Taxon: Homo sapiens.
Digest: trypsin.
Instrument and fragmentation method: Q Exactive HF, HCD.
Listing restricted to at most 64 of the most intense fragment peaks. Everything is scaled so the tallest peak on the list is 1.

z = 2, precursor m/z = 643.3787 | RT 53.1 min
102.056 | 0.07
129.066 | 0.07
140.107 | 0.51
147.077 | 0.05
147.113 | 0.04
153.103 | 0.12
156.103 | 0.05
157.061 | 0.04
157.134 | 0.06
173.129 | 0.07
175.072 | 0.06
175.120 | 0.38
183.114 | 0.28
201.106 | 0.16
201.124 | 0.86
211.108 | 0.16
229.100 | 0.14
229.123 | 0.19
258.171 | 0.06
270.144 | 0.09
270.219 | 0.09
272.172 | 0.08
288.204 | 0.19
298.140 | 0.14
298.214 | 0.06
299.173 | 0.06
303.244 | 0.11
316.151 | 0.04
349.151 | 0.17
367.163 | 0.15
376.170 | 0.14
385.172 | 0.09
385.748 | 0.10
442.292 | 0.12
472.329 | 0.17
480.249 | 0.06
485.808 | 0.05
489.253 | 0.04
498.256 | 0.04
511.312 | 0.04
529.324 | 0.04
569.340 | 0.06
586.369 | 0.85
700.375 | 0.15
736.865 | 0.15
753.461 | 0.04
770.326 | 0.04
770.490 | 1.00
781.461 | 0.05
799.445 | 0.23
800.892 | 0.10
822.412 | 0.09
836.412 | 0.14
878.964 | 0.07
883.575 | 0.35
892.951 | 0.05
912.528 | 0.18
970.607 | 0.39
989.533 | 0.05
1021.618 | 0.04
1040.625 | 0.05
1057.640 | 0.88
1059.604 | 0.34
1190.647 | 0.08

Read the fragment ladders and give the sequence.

The 2+ precursor ion, m/z 643.3787, has neutral mass 1284.743 Da.

The y ladder begins at 19.018 (water plus a proton) and is read from the C-terminus:
y1 175.120: +156.102 = R
y2 288.204: +113.084 = L/I
y ion 472.329: +184.125 = a gap (could be A + L/I, in either order)
y ion 586.369: +114.040 = N
y ion 770.490: +184.121 = a gap (could be A + L/I, in either order)
y ion 883.575: +113.085 = L/I
y ion 970.607: +87.032 = S
y ion 1057.640: +87.033 = S
Last y ion to MH+: 228.11 = a gap (could be D + L/I, or E + V, or M + P, in either order)

Result: [gap 228.11]SSL[gap 184.121]N[gap 184.125]LR, incomplete where a mass is shown. Mass does not tell L from I, so L stands for either.

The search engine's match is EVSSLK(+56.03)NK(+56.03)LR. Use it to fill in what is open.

Gap 228.11 -> EV (228.111)
Gap 184.121 -> K(+56.03) (184.121)
Gap 184.125 -> K(+56.03) (184.121)
The peptide's calculated mass is 1284.740 Da.

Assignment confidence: strong
Fragment ions: y1+ = 175.120, y2+ = 288.204, y3+ = 472.329, y4+ = 586.369, y5+ = 770.490, y5++ = 385.748, y6+ = 883.575, y6++ = 442.292, y7+ = 970.607, y7++ = 485.808, y8+ = 1057.640, y8++ = 529.324, b3+ = 316.151, y4-NH3+ = 569.340, y5-NH3+ = 753.461, b2-H2O+ = 211.108, b3-H2O+ = 298.140, b4-H2O+ = 385.172, b5-H2O+ = 498.256, a1+ = 102.056, a2+ = 201.124, SS-CO internal = 147.077, SS-H2O internal = 157.061, SS internal = 175.072, LK(+56.03)-CO internal = 270.219, LK(+56.03) internal = 298.214, K(+56.03)N internal = 299.173